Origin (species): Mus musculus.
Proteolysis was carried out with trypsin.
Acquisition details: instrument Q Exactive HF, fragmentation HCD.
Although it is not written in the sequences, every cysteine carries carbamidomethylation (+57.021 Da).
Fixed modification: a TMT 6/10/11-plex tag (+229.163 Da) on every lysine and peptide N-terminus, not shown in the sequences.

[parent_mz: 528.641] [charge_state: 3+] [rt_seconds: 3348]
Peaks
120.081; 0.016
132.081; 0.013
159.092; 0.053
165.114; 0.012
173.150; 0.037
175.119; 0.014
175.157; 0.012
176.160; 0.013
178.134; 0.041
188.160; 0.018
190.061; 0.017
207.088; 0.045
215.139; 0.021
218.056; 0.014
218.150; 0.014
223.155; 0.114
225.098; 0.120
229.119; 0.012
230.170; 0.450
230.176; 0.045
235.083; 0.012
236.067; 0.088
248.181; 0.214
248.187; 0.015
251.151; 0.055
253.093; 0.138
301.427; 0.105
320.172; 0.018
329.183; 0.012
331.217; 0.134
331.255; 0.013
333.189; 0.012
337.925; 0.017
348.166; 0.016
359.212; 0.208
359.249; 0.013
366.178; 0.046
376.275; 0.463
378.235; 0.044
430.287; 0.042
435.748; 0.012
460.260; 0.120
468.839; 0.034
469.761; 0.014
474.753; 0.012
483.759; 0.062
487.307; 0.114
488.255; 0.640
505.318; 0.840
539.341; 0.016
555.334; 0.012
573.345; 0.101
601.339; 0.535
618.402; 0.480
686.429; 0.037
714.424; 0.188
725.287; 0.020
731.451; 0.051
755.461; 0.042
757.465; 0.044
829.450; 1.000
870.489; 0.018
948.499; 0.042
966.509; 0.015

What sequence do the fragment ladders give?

Neutral mass 1582.901 Da (precursor m/z 528.641, 3+).

y fragments, read from the C-terminus, starting with one water and one proton (19.018):
y1 376.275: +357.257 = K(+229.16)
y2 505.318: +129.043 = E
y3 618.402: +113.084 = L/I
y4 755.461: +137.059 = H
y5 870.489: +115.028 = D
Spacing between the final y ion and MH+: 713.42 = a gap of unknown composition

Starting from a proton (1.007), the b series reads from the N-terminus:
b1 359.212: +358.205 = E with the terminal +229.16
b2 488.255: +129.043 = E
b3 601.339: +113.084 = L/I
b4 714.424: +113.085 = L/I
b5 829.450: +115.026 = D
b6 966.509: +137.059 = H
The last b ion falls 599.39 short of MH+ minus water, which corresponds to a gap of unknown composition

The peptide in the match is EELLDHLEK, at 1582.897 Da by calculation. Caveat: nothing in these steps tells L from I.

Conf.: almost certain
Fragment ions: y1 +K (376.275); y2 +E (505.318); y3 +L (618.402); y4 +H (755.461); y4++ (378.235); y5 +D (870.489); y5++ (435.748); b1 +E (359.212); b2 +E (488.255); b3 +L (601.339); b4 +L (714.424); b5 +D (829.450); b6 +H (966.509); b6++ (483.759); y1-NH3 (359.249); y2-H2O (487.307); b6-H2O (948.499); b6-H2O++ (474.753); a1 (331.217); a2 (460.260); a3 (573.345); a4 (686.429); int. HL-CO (223.155); int. DH-CO (225.098); int. LD (229.119); int. HL (251.151); int. DH (253.093); int. LDH (366.178); cleaved tag (230.170)